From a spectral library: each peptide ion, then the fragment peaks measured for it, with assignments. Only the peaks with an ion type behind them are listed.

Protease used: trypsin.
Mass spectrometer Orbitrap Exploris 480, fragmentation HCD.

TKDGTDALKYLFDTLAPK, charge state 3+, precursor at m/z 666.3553
120.080 / 13.2 imm. F
129.101 / 100.0 y1-H2O+
130.086 / 4.0 y1-NH3+
136.075 / 7.6 imm. Y
147.112 / 9.9 y1+
169.095 / 2.2 int AP
185.129 / 2.6 int AL
212.139 / 4.6 b2-H2O+
217.081 / 2.2 int TD
226.154 / 7.0 y2-H2O+
230.150 / 7.3 b2+
242.185 / 2.5 int LK
244.164 / 42.4 y2+
315.201 / 9.8 y3+
327.166 / 2.2 b3-H2O+
330.167 / 1.8 int DTL
345.178 / 2.2 b3+
389.128 / 3.0 int DGTD
529.330 / 5.0 y5+
618.269 / 2.2 b6+
644.363 / 5.6 y6+
689.299 / 2.9 b7+
784.390 / 2.1 b8-H2O+
791.422 / 9.5 y7+
802.394 / 5.3 b8+
826.945 / 2.6 y15++
884.452 / 4.8 y16++
904.508 / 7.2 y8+
930.489 / 2.2 b9+
1067.591 / 10.4 y9+
1075.548 / 2.3 b10-H2O+
1195.659 / 3.7 y10+
1308.723 / 2.2 y11+
Match probability: 99%

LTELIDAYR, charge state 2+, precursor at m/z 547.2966
136.075 / 9.0 imm. Y
158.091 / 3.0 y1-NH3+
159.076 / 3.2 int DA-CO
175.118 / 28.3 y1+
187.071 / 2.4 int DA
187.143 / 55.6 a2+
197.127 / 56.8 b2-H2O+
199.180 / 7.1 int LI-CO
201.122 / 2.4 int ID-CO
203.102 / 11.8 int TE-CO
213.087 / 7.6 int TE-H2O
215.138 / 42.5 b2+
225.121 / 2.2 int EL-H2O
227.175 / 3.9 int LI
229.117 / 4.8 int ID
231.096 / 25.4 int TE
243.133 / 7.1 int EL
300.154 / 6.3 int IDA
321.154 / 13.9 y2-NH3+
326.169 / 37.8 b3-H2O+
338.181 / 4.6 y2+
344.179 / 25.4 b3+
392.189 / 5.7 y3-NH3+
409.217 / 61.6 y3+
413.238 / 1.9 int LIDA
429.268 / 2.3 a4+
439.252 / 3.7 b4-H2O+
457.265 / 4.1 b4+
507.219 / 5.9 y4-NH3+
524.243 / 73.9 y4+
620.300 / 2.4 y5-NH3+
637.326 / 88.6 y5+
750.410 / 79.6 y6+
861.438 / 15.9 y7-H2O+
879.451 / 100.0 y7+
980.499 / 55.1 y8+
Match probability: 99%

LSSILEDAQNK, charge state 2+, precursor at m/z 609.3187
129.102 / 17.3 y1-H2O+
147.112 / 5.3 y1+
173.127 / 74.0 a2+
183.112 / 20.9 b2-H2O+
199.180 / 5.6 int IL-CO
200.102 / 5.0 int AQ
201.122 / 45.9 b2+
215.138 / 3.6 int LE-CO
225.122 / 5.3 int LE-H2O
227.174 / 7.1 int IL
243.132 / 11.2 int LE
244.128 / 6.2 y2-NH3+
260.158 / 2.9 a3+
261.154 / 31.2 y2+
270.143 / 78.2 b3-H2O+
288.154 / 21.1 b3+
296.194 / 4.6 int SIL-H2O
314.207 / 5.9 int SIL
315.128 / 7.0 int DAQ
316.115 / 2.8 int EDA
358.159 / 7.0 int LED
371.201 / 8.6 y3-H2O+
372.185 / 15.3 y3-NH3+
373.242 / 9.1 a4+
383.226 / 14.1 b4-H2O+
389.211 / 14.9 y3+
401.238 / 6.8 b4+
409.207 / 3.9 y7++
429.196 / 8.7 int LEDA
444.170 / 3.5 int EDAQ
460.248 / 25.6 y4+
558.252 / 6.7 y5-NH3+
575.275 / 37.5 y5+
686.305 / 10.6 y6-H2O+
704.316 / 66.9 y6+
800.371 / 8.1 y7-NH3+
817.399 / 100.0 y7+
930.486 / 19.6 y8+
1000.488 / 2.9 y9-NH3+
1017.516 / 37.9 y9+
1087.513 / 2.8 y10-NH3+
1104.548 / 26.8 y10+
Match probability: 99%

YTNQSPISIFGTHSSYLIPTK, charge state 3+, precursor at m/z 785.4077
110.071 / 21.5 imm. H
120.080 / 33.7 imm. F
129.102 / 40.6 y1-H2O+
130.086 / 13.4 y1-NH3+
136.075 / 87.6 imm. Y
147.112 / 31.5 y1+
183.150 / 10.6 int PI-CO
198.088 / 7.4 int TN-H2O
199.109 / 11.4 int PT
211.145 / 9.8 int PI
216.099 / 9.3 int TN
230.151 / 9.6 y2-H2O+
237.123 / 26.7 a2+
248.159 / 23.0 y2+
265.120 / 13.3 b2+
298.178 / 9.9 int SPI
345.212 / 100.0 y3+
458.302 / 8.4 y4+
571.388 / 20.2 y5+
775.921 / 10.7 y14++
880.991 / 10.2 y16++
881.490 / 12.3 y16++ 13C
1045.577 / 7.6 y9+
1203.650 / 9.7 y11+
1350.726 / 13.6 y12+
Match probability: 90%

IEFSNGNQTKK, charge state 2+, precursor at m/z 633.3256
120.080 / 40.3 imm. F
129.102 / 24.0 y1-H2O+
130.086 / 7.8 y1-NH3+
147.112 / 13.7 y1+
207.112 / 8.0 int FS-CO
215.138 / 90.1 a2+
230.149 / 4.1 int TK
235.106 / 6.3 int FS
243.133 / 100.0 b2+
249.122 / 12.5 int EF-CO
259.106 / 4.0 int EF-H2O
275.207 / 9.1 y2+
277.118 / 3.6 int EF
376.254 / 11.9 y3+
386.699 / 2.6 y7-NH3++
390.203 / 6.9 b3+
395.217 / 5.6 y7++
430.217 / 3.3 y8-NH3++
438.728 / 13.8 y8++
487.284 / 3.2 y4-NH3+
503.257 / 4.1 y9-H2O++
503.754 / 6.0 y9-NH3++
504.315 / 4.8 y4+
512.263 / 33.1 y9++
567.779 / 15.6 y10-H2O++
576.784 / 14.2 y10++
601.326 / 2.3 y5-NH3+
618.353 / 5.7 y5+
624.810 / 3.6 prec-NH3++
675.375 / 25.5 y6+
772.390 / 7.9 y7-NH3+
789.417 / 32.1 y7+
858.442 / 3.8 y8-H2O+
859.426 / 15.9 y8-NH3+
876.450 / 70.5 y8+
1005.498 / 7.7 y9-H2O+
1006.498 / 16.8 y9-NH3+
1023.517 / 90.4 y9+
1134.551 / 7.7 y10-H2O+
1135.538 / 8.9 y10-NH3+
1152.562 / 21.3 y10+
Match probability: 99%

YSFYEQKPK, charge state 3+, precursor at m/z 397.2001
120.080 / 22.6 imm. F
129.102 / 29.8 y1-H2O+
130.086 / 5.4 y1-NH3+
136.075 / 100.0 imm. Y
147.112 / 9.0 y1+
207.112 / 31.9 int SF-CO
223.107 / 5.7 a2+
226.155 / 3.5 y2-H2O+
235.107 / 5.8 int SF
244.165 / 10.0 y2+
251.102 / 2.6 b2+
257.161 / 2.3 int QK
258.108 / 1.9 int EQ
265.117 / 2.6 int YE-CO
293.112 / 3.5 int YE
372.260 / 3.2 y3+
421.171 / 3.7 int YEQ
483.293 / 2.4 y4-NH3+
500.319 / 4.4 y4+
611.349 / 3.1 y5-H2O+
629.360 / 8.9 y5+
792.423 / 14.7 y6+
Match probability: 99%